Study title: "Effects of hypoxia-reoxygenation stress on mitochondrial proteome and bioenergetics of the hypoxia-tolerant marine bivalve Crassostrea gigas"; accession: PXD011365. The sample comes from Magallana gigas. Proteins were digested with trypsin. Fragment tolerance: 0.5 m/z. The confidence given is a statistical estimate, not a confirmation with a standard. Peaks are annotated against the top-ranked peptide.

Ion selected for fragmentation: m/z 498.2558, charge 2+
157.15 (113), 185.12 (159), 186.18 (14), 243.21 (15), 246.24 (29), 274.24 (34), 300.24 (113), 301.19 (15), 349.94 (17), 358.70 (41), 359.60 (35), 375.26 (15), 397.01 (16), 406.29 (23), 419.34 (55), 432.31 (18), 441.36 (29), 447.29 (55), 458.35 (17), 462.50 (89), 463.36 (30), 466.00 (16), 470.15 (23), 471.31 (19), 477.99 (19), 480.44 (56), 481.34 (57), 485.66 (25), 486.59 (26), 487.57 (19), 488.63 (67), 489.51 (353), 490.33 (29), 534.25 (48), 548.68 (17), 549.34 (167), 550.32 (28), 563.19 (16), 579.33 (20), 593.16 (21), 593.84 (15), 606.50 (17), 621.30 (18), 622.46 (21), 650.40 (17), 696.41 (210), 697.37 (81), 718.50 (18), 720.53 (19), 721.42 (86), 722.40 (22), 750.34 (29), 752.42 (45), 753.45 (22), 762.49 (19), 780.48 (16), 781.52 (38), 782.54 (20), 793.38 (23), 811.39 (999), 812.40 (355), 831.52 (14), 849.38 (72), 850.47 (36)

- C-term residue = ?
  Lysine, i.e. K.

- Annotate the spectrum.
  811.39,y7
812.40,y7 isotope
489.51,prec-H2O++
696.41,y6
549.34,y5
185.12,b2
157.15,a2
300.24,b3
462.50,y4 or y8++
697.37,y6 isotope
849.38,b8
447.29,b4
534.25,b5
850.47,b8 isotope
750.34,b7
246.24,y2
550.32,y5 isotope
793.38,y7-H2O
406.29,y7++

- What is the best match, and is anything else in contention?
  - ALDFSSEVK (prob. 0.99)

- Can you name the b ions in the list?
  b2, b3, b4, b5, b7 and b8.

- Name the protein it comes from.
  Beta-ureidopropionase (A0A8W8JXS5), residues 35 to 43; number of other genes with the same peptide: 1.